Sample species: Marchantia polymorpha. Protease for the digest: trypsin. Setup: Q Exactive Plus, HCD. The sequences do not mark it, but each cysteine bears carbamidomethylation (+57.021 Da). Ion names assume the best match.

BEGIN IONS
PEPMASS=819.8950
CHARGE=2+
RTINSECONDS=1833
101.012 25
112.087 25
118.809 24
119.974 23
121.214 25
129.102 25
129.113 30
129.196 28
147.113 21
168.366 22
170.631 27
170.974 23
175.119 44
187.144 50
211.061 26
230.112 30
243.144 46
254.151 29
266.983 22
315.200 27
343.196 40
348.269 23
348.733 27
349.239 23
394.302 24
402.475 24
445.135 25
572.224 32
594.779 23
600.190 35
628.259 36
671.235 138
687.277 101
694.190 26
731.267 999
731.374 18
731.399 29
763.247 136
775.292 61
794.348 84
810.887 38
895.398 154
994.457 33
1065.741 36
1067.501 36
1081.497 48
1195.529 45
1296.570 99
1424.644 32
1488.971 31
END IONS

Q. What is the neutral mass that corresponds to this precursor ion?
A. From (m/z − 1.00728) × 2 we get 1637.775 Da.

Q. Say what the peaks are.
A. 147.113 = y1+, 794.348 = y8+, 895.398 = y9+, 994.457 = y10+, 1081.497 = y11+, 1195.529 = y12+, 1296.570 = y13+, 1424.644 = y15+, 343.196 = b4+, 129.102 = y1-H2O+, 254.151 = b3-H2O+, 187.144 = a2+, 315.200 = a4+, 810.887 = precursor-H2O++, 230.112 = internal TGA

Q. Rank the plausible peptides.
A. ITGATNSVTGESSATDK
Reliability: 99%
Other possibilities: none found

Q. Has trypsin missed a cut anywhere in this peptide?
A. Zero.